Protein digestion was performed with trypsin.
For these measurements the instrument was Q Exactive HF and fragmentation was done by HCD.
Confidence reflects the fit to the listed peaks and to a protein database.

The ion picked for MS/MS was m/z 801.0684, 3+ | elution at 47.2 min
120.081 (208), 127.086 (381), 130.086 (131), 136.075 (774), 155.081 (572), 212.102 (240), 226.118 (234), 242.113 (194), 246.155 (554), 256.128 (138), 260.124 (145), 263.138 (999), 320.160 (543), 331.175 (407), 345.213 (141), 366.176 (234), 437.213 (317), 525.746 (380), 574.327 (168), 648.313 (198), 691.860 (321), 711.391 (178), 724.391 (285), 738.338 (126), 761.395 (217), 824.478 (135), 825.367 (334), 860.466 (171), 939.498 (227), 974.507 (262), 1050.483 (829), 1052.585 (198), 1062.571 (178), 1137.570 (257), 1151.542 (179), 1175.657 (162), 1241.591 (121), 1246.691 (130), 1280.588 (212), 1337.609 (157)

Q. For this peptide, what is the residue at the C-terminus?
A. Arginine, R.

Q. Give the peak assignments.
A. 1050.483 is y9, 136.075 is immonium Y, 246.155 is y2, 525.746 is y9++, 825.367 is y7, 974.507 is b8, 1137.570 is b9, 761.395 is b6, 120.081 is immonium F, 648.313 is b5, 860.466 is b7, 738.338 is y6

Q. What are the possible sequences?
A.
#1 IYYHALVNYLTPQSTFEDAR (almost certain)

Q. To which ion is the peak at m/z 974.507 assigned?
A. The peak at m/z 974.507 is b8: the first 8 residues (IYYHALVN), charge 1+.

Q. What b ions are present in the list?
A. b5, b6, b7, b8 and b9.